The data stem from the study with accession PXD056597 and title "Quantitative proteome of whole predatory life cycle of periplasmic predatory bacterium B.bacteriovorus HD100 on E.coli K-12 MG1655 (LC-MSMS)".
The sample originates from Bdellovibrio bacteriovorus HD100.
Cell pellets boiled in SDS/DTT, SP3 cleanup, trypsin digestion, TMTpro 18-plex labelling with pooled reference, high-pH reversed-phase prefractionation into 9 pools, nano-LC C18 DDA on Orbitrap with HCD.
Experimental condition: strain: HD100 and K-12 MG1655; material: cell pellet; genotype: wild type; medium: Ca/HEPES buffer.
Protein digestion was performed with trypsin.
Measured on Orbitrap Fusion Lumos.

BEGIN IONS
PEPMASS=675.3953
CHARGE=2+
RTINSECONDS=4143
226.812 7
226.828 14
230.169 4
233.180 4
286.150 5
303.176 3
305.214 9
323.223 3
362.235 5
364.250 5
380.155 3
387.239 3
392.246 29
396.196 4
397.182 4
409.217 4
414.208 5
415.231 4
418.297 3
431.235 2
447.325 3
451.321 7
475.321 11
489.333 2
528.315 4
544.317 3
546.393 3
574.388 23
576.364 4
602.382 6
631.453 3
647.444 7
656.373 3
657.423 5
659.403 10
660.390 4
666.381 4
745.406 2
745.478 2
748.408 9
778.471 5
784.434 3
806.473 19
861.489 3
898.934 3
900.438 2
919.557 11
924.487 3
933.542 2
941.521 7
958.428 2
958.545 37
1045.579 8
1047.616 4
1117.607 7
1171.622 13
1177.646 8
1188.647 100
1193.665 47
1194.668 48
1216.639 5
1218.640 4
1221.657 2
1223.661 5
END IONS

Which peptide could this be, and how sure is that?
(tmtpro)-SPLGFIQQR, probability 99%

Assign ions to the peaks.
286.150 -> y_2-NH3, 303.176 -> y_2, 305.214 -> whole tag, 364.250 -> a_1, 392.246 -> b_1, 414.208 -> y_3-NH3, 415.231 -> int PLGF, 431.235 -> y_3, 528.315 -> int PLGFI, 544.317 -> y_4, 574.388 -> a_3, 602.382 -> b_3, 656.373 -> int PLGFIQ, 659.403 -> b_4, 748.408 -> y_6, 806.473 -> b_5, 861.489 -> y_7, 919.557 -> b_6, 941.521 -> y_8-NH3, 958.545 -> y_8, 1047.616 -> b_7